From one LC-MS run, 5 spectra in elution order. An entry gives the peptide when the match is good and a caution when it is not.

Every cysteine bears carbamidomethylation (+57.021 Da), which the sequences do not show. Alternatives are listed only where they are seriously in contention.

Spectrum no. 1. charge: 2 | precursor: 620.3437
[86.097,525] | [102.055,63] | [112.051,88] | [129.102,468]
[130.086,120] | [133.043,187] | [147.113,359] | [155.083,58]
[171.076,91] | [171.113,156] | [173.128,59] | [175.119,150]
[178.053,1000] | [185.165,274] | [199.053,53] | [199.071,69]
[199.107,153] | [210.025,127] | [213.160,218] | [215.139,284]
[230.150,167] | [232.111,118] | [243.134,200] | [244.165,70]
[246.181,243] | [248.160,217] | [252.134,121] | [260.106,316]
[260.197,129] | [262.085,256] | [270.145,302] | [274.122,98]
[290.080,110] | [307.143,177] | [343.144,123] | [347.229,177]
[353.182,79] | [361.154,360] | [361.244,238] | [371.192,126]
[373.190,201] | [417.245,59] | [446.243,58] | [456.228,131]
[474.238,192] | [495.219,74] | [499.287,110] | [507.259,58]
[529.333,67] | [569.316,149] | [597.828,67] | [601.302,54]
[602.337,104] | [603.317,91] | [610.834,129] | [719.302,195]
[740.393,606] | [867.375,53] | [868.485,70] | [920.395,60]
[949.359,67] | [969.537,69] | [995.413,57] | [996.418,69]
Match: TPATKPPGQDVK isolated at M+1, 0.99
Mods: none
Molecular formula: C54H91N15O18
From protein: Uncharacterized protein (PLOB_00048143, A0ABN8N208)
Order not shown by the fragments: P6-D10
Fragment ions:
[86.097,525] "unassigned" | [102.055,63] "unassigned" | [112.051,88] "unassigned" | [129.102,468] "y1-H2O"
[130.086,120] "y1-NH3" | [133.043,187] "unassigned" | [147.113,359] "y1" | [155.083,58] "unassigned"
[171.076,91] "unassigned" | [171.113,156] "a2" | [173.128,59] "unassigned" | [175.119,150] "unassigned"
[178.053,1000] "unassigned" | [185.165,274] "unassigned" | [199.053,53] "unassigned" | [199.071,69] "unassigned"
[199.107,153] "b2" | [210.025,127] "unassigned" | [213.160,218] "unassigned" | [215.139,284] "unassigned"
[230.150,167] "unassigned" | [232.111,118] "unassigned" | [243.134,200] "unassigned" | [244.165,70] "unassigned"
[246.181,243] "y2" | [248.160,217] "unassigned" | [252.134,121] "b3-H2O" | [260.106,316] "unassigned"
[260.197,129] "unassigned" | [262.085,256] "unassigned" | [270.145,302] "b3" | [274.122,98] "unassigned"
[290.080,110] "unassigned" | [307.143,177] "unassigned" | [343.144,123] "unassigned" | [347.229,177] "unassigned"
[353.182,79] "b4-H2O" | [361.154,360] "unassigned" | [361.244,238] "unassigned" | [371.192,126] "b4"
[373.190,201] "unassigned" | [417.245,59] "unassigned" | [446.243,58] "unassigned" | [456.228,131] "unassigned"
[474.238,192] "unassigned" | [495.219,74] "internal PPGQD" | [499.287,110] "b5" | [507.259,58] "unassigned"
[529.333,67] "unassigned" | [569.316,149] "y11^2" | [597.828,67] "unassigned" | [601.302,54] "unassigned"
[602.337,104] "unassigned" | [603.317,91] "unassigned" | [610.834,129] "precursor-H2O^2" | [719.302,195] "unassigned"
[740.393,606] "y7" | [867.375,53] "unassigned" | [868.485,70] "y8" | [920.395,60] "unassigned"
[949.359,67] "unassigned" | [969.537,69] "y9" | [995.413,57] "unassigned" | [996.418,69] "unassigned"

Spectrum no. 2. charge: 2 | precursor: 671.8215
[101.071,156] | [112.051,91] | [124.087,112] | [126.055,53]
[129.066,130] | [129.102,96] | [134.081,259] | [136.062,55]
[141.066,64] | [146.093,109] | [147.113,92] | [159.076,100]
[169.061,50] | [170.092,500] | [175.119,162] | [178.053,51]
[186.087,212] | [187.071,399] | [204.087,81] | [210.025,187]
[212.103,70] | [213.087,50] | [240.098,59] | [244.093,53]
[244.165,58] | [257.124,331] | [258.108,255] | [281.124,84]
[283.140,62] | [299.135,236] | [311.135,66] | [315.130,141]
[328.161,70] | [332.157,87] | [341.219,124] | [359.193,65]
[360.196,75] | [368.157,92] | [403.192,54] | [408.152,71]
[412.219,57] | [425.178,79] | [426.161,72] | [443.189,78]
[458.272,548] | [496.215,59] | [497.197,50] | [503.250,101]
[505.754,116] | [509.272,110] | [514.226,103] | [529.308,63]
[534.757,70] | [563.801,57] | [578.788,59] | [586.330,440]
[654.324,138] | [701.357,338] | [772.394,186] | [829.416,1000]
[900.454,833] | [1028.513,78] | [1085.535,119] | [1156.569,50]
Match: GEAGQAGADGAP[Oxidation]GLR, 0.70
Fragment ions:
[101.071,156] "Q immonium" | [112.051,91] "unassigned" | [124.087,112] "unassigned" | [126.055,53] "unassigned"
[129.066,130] "internal AG" | [129.102,96] "unassigned" | [134.081,259] "unassigned" | [136.062,55] "unassigned"
[141.066,64] "unassigned" | [146.093,109] "unassigned" | [147.113,92] "unassigned" | [159.076,100] "a2"
[169.061,50] "b2-H2O" | [170.092,500] "unassigned" | [175.119,162] "y1" | [178.053,51] "unassigned"
[186.087,212] "internal GQ" | [187.071,399] "b2" | [204.087,81] "unassigned" | [210.025,187] "unassigned"
[212.103,70] "unassigned" | [213.087,50] "unassigned" | [240.098,59] "b3-H2O" | [244.093,53] "internal GAD"
[244.165,58] "unassigned" | [257.124,331] "internal AGQ" | [258.108,255] "b3" | [281.124,84] "unassigned"
[283.140,62] "unassigned" | [299.135,236] "internal GAP[Oxidation]G" | [311.135,66] "unassigned" | [315.130,141] "b4"
[328.161,70] "internal AGQA" | [332.157,87] "unassigned" | [341.219,124] "unassigned" | [359.193,65] "unassigned"
[360.196,75] "unassigned" | [368.157,92] "unassigned" | [403.192,54] "unassigned" | [408.152,71] "unassigned"
[412.219,57] "unassigned" | [425.178,79] "b5-H2O" | [426.161,72] "b5-NH3" | [443.189,78] "b5"
[458.272,548] "y4" | [496.215,59] "b6-H2O" | [497.197,50] "b6-NH3" | [503.250,101] "unassigned"
[505.754,116] "y11-H2O^2" | [509.272,110] "unassigned" | [514.226,103] "b6" | [529.308,63] "y5"
[534.757,70] "y12-NH3^2" | [563.801,57] "unassigned" | [578.788,59] "y13^2" | [586.330,440] "y6"
[654.324,138] "unassigned" | [701.357,338] "y7" | [772.394,186] "y8" | [829.416,1000] "y9"
[900.454,833] "y10" | [1028.513,78] "y11" | [1085.535,119] "y12" | [1156.569,50] "y13"

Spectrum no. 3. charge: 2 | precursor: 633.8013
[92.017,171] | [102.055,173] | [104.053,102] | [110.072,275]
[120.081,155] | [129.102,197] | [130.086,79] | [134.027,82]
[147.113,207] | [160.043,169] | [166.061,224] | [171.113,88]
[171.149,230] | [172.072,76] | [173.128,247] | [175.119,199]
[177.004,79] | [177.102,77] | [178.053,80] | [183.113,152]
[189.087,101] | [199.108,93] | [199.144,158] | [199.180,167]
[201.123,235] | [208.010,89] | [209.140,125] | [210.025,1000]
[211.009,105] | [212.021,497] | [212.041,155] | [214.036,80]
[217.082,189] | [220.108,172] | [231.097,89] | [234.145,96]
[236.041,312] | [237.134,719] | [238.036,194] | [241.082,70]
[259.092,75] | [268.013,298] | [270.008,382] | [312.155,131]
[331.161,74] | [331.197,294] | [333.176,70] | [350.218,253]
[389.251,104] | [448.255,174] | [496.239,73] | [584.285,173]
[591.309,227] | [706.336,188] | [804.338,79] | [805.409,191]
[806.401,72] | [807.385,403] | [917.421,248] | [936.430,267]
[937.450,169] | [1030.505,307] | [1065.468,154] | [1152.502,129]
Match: LSEETDSDTIR isolated at M+1, 0.99
Mods: none
Molecular formula: C50H84N14O24
From protein: Tropomyosin (PLOB_00016093, A0ABN8MVF9)
Order not shown by the fragments: S7-D8, T9-I10
Fragment ions:
[92.017,171] "unassigned" | [102.055,173] "E immonium" | [104.053,102] "unassigned" | [110.072,275] "unassigned"
[120.081,155] "unassigned" | [129.102,197] "unassigned" | [130.086,79] "unassigned" | [134.027,82] "unassigned"
[147.113,207] "unassigned" | [160.043,169] "unassigned" | [166.061,224] "unassigned" | [171.113,88] "unassigned"
[171.149,230] "unassigned" | [172.072,76] "unassigned" | [173.128,247] "a2" | [175.119,199] "y1"
[177.004,79] "unassigned" | [177.102,77] "unassigned" | [178.053,80] "unassigned" | [183.113,152] "b2-H2O"
[189.087,101] "unassigned" | [199.108,93] "unassigned" | [199.144,158] "unassigned" | [199.180,167] "unassigned"
[201.123,235] "b2" | [208.010,89] "unassigned" | [209.140,125] "unassigned" | [210.025,1000] "unassigned"
[211.009,105] "unassigned" | [212.021,497] "unassigned" | [212.041,155] "unassigned" | [214.036,80] "unassigned"
[217.082,189] "unassigned" | [220.108,172] "unassigned" | [231.097,89] "unassigned" | [234.145,96] "unassigned"
[236.041,312] "unassigned" | [237.134,719] "unassigned" | [238.036,194] "unassigned" | [241.082,70] "unassigned"
[259.092,75] "unassigned" | [268.013,298] "unassigned" | [270.008,382] "unassigned" | [312.155,131] "b3-H2O"
[331.161,74] "unassigned" | [331.197,294] "unassigned" | [333.176,70] "unassigned" | [350.218,253] "unassigned"
[389.251,104] "y3" | [448.255,174] "unassigned" | [496.239,73] "unassigned" | [584.285,173] "unassigned"
[591.309,227] "y5" | [706.336,188] "y6" | [804.338,79] "unassigned" | [805.409,191] "unassigned"
[806.401,72] "unassigned" | [807.385,403] "y7" | [917.421,248] "unassigned" | [936.430,267] "y8"
[937.450,169] "unassigned" | [1030.505,307] "unassigned" | [1065.468,154] "y9" | [1152.502,129] "y10"

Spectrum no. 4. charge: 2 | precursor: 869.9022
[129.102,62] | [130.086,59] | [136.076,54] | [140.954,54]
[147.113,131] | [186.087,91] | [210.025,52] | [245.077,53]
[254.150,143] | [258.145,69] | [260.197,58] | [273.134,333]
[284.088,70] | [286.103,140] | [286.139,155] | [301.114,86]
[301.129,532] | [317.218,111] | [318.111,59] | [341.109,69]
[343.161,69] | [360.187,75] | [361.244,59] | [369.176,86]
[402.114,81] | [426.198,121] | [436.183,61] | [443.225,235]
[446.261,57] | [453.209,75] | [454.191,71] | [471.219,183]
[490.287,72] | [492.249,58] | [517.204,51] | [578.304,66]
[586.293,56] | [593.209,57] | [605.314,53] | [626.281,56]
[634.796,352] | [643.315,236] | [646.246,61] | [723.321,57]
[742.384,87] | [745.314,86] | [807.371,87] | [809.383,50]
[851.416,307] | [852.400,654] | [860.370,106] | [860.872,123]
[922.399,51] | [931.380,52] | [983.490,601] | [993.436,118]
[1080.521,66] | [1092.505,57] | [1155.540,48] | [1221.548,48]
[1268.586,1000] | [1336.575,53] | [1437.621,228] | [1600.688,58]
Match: GQDGLP[Oxidation]GDP[Oxidation]GAVGPQGER, 0.40
Fragment ions:
[129.102,62] "unassigned" | [130.086,59] "unassigned" | [136.076,54] "unassigned" | [140.954,54] "unassigned"
[147.113,131] "unassigned" | [186.087,91] "b2" | [210.025,52] "unassigned" | [245.077,53] "unassigned"
[254.150,143] "internal VGP" | [258.145,69] "unassigned" | [260.197,58] "unassigned" | [273.134,333] "unassigned"
[284.088,70] "b3-NH3" | [286.103,140] "internal P[Oxidation]GD" | [286.139,155] "internal DGL" | [301.114,86] "b3"
[301.129,532] "unassigned" | [317.218,111] "unassigned" | [318.111,59] "unassigned" | [341.109,69] "b4-NH3"
[343.161,69] "unassigned" | [360.187,75] "unassigned" | [361.244,59] "unassigned" | [369.176,86] "unassigned"
[402.114,81] "unassigned" | [426.198,121] "unassigned" | [436.183,61] "unassigned" | [443.225,235] "a5"
[446.261,57] "unassigned" | [453.209,75] "b5-H2O" | [454.191,71] "b5-NH3" | [471.219,183] "b5"
[490.287,72] "unassigned" | [492.249,58] "y10^2" | [517.204,51] "unassigned" | [578.304,66] "unassigned"
[586.293,56] "y5" | [593.209,57] "unassigned" | [605.314,53] "unassigned" | [626.281,56] "unassigned"
[634.796,352] "y13^2" | [643.315,236] "y6" | [646.246,61] "unassigned" | [723.321,57] "unassigned"
[742.384,87] "y7" | [745.314,86] "unassigned" | [807.371,87] "unassigned" | [809.383,50] "unassigned"
[851.416,307] "unassigned" | [852.400,654] "unassigned" | [860.370,106] "unassigned" | [860.872,123] "unassigned"
[922.399,51] "unassigned" | [931.380,52] "unassigned" | [983.490,601] "y10" | [993.436,118] "unassigned"
[1080.521,66] "unassigned" | [1092.505,57] "unassigned" | [1155.540,48] "y12" | [1221.548,48] "unassigned"
[1268.586,1000] "y13" | [1336.575,53] "unassigned" | [1437.621,228] "unassigned" | [1600.688,58] "unassigned"

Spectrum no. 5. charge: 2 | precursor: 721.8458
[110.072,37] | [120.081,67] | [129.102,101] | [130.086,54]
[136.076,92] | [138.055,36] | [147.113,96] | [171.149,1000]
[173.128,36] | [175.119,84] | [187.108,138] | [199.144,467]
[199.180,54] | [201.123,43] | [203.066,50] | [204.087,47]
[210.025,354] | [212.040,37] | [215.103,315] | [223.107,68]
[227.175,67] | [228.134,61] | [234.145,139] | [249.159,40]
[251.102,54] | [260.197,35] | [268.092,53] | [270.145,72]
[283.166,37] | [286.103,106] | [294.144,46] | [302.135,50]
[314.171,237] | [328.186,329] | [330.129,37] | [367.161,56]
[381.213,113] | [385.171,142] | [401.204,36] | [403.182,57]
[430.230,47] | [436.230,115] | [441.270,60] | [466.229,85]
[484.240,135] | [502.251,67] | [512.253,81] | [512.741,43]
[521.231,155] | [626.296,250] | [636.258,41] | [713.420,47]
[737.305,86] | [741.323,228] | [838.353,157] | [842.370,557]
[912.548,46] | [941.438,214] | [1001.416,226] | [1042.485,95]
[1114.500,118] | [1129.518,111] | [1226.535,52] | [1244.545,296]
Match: DVILYTTDGSSDR isolated at M+1, 0.99
Mods: none
Molecular formula: C60H96N16O25
Order not shown by the fragments: D1-V2, G9-D12
Fragment ions:
[110.072,37] "unassigned" | [120.081,67] "unassigned" | [129.102,101] "unassigned" | [130.086,54] "unassigned"
[136.076,92] "Y immonium" | [138.055,36] "unassigned" | [147.113,96] "unassigned" | [171.149,1000] "unassigned"
[173.128,36] "unassigned" | [175.119,84] "y1" | [187.108,138] "a2" | [199.144,467] "unassigned"
[199.180,54] "unassigned" | [201.123,43] "unassigned" | [203.066,50] "unassigned" | [204.087,47] "unassigned"
[210.025,354] "unassigned" | [212.040,37] "unassigned" | [215.103,315] "b2" | [223.107,68] "unassigned"
[227.175,67] "unassigned" | [228.134,61] "unassigned" | [234.145,139] "unassigned" | [249.159,40] "unassigned"
[251.102,54] "unassigned" | [260.197,35] "unassigned" | [268.092,53] "unassigned" | [270.145,72] "unassigned"
[283.166,37] "unassigned" | [286.103,106] "unassigned" | [294.144,46] "unassigned" | [302.135,50] "unassigned"
[314.171,237] "unassigned" | [328.186,329] "b3" | [330.129,37] "unassigned" | [367.161,56] "unassigned"
[381.213,113] "unassigned" | [385.171,142] "unassigned" | [401.204,36] "unassigned" | [403.182,57] "unassigned"
[430.230,47] "unassigned" | [436.230,115] "unassigned" | [441.270,60] "b4" | [466.229,85] "unassigned"
[484.240,135] "unassigned" | [502.251,67] "unassigned" | [512.253,81] "unassigned" | [512.741,43] "unassigned"
[521.231,155] "y5" | [626.296,250] "unassigned" | [636.258,41] "y6" | [713.420,47] "unassigned"
[737.305,86] "y7" | [741.323,228] "unassigned" | [838.353,157] "y8" | [842.370,557] "unassigned"
[912.548,46] "unassigned" | [941.438,214] "unassigned" | [1001.416,226] "y9" | [1042.485,95] "unassigned"
[1114.500,118] "y10" | [1129.518,111] "unassigned" | [1226.535,52] "unassigned" | [1244.545,296] "unassigned"

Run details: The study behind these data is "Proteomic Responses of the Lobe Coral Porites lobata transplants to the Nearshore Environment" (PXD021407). Derived from Porites lobata. Conditions of this sample: material: coral fragment; extract: host S9 post-mitochondrial protein fraction, tryptic digest. Digest: trypsin. Acquired on Q Exactive with HCD.